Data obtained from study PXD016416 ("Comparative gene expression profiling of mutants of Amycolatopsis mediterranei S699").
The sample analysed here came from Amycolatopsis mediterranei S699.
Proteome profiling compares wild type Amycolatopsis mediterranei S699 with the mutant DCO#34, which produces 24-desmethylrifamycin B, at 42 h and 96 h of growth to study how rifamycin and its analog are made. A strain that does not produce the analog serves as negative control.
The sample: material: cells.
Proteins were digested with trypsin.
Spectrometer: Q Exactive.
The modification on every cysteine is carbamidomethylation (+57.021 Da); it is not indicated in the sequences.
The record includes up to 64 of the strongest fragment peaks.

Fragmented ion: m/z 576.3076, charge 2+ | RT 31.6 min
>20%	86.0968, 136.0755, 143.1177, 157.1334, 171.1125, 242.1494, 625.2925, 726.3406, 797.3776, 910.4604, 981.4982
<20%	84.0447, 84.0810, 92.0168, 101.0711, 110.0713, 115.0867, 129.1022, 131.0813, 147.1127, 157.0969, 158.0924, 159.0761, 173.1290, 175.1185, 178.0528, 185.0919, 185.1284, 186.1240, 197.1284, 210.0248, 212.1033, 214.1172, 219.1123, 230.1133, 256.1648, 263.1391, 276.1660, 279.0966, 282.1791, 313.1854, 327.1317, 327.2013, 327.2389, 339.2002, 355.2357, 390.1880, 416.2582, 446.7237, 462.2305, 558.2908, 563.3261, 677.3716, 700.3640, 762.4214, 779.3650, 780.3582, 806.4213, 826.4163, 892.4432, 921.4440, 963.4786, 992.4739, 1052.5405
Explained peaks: imm E-H2O (84.0447), imm L/I (86.0968), imm Y (136.0755), a(2) (143.1177), AI-CO internal (157.1334), y(1)-NH3 (158.0924), b(2) (171.1125), y(1) (175.1185), AI internal (185.1284), b(3) (242.1494), AAI internal (256.1648), y(2) (276.1660), AAIA internal (327.2013), a(4) (327.2389), b(4) (355.2357), y(7)-H2O++ (390.1880), y(4) (462.2305), y(5) (625.2925), y(6) (726.3406), y(7)-H2O (779.3650), y(7)-NH3 (780.3582), y(7) (797.3776), y(8)-H2O (892.4432), y(8) (910.4604), y(9)-H2O (963.4786), y(9) (981.4982), y(10) (1052.5405)
Suggested sequence: VAAIATYGETR
Est. probability: 0.99
Calculated monoisotopic mass: 1150.5982 Da; Intensity explained: 77%; Bond coverage: 9 of 10; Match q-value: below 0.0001; Protein's organism: Amycolatopsis mediterranei